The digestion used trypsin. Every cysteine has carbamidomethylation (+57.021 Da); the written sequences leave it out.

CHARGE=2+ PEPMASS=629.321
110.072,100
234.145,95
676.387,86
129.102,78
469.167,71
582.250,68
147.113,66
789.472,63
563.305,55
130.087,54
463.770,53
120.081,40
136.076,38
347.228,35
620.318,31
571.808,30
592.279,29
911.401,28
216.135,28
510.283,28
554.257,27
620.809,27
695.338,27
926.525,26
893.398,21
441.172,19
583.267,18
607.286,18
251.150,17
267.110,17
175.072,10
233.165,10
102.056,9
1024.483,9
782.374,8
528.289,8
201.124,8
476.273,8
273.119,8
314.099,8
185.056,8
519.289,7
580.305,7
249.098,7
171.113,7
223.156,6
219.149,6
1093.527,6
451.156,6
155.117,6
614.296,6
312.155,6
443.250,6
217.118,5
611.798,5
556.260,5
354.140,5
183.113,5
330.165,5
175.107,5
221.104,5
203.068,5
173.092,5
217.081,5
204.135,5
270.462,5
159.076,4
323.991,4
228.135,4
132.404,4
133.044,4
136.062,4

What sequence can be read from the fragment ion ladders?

Charge 2+ and m/z 629.321 put the neutral mass of the precursor at 1256.627 Da.

Beginning at water plus a proton (19.018), read the y ions from the C-terminus:
y1 147.113: +128.095 = K
y2 234.145: +87.032 = S
y3 347.228: +113.083 = L/I
y4 476.273: +129.045 = E
y5 563.305: +87.032 = S
y6 676.387: +113.082 = L/I
y7 789.472: +113.085 = L/I
y8 926.525: +137.053 = H
End of the y ladder to MH+: 331.11 = a gap of unknown composition

b ladder, starting at 1.007 for a proton, read from the N-terminus:
b2 203.068: +202.061 = possibly A + M, or D + S
b4 469.167: +266.099 = possibly E + H
b5 582.250: +113.083 = L/I
b6 695.338: +113.088 = L/I
b7 782.374: +87.036 = S
b8 911.401: +129.027 = E
b9 1024.483: +113.082 = L/I
Final b -> MH+ less water: 215.14 = possibly K + S

Given the precursor mass, the b ion at 203.068 and the y ion at 926.525 break bonds that are 129.05 apart: E

Sequence with mass gaps: <gap 202.061>EHLLSELSK. L stands for leucine or isoleucine, which have the same mass.

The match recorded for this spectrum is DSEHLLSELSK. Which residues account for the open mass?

DS weighs 202.059, for the gap of 202.061.
The whole peptide comes to 1256.625 Da, against 1256.627 measured.

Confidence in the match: 99%
Fragment assignments:
- 110.072: imm H
- 234.145: y2
- 676.387: y6
- 129.102: y1-H2O
- 469.167: b4
- 582.250: b5
- 147.113: y1
- 789.472: y7
- 563.305: y5
- 130.087: y1-NH3
- 463.770: y8++
- 347.228: y3
- 620.318: precursor-H2O++
- 571.808: y10++
- 911.401: b8
- 216.135: y2-H2O
- 554.257: a5
- 620.809: precursor-NH3++
- 695.338: b6
- 926.525: y8
- 893.398: b8-H2O
- 441.172: a4
- 251.150: int HL
- 267.110: int EH
- 175.072: a2
- 102.056: imm E
- 1024.483: b9
- 782.374: b7
- 528.289: y9++
- 201.124: int LS
- 476.273: y4
- 314.099: b3-H2O
- 185.056: b2-H2O
- 519.289: y9-H2O++
- 249.098: int EH-H2O
- 223.156: int HL-CO
- 1093.527: b10-H2O
- 451.156: b4-H2O
- 312.155: int LSE-H2O
- 443.250: int LLSE
- 217.118: y2-NH3
- 556.260: b10++
- 354.140: int SEH
- 183.113: int LS-H2O
- 330.165: int LSE
- 203.068: b2
- 217.081: int SE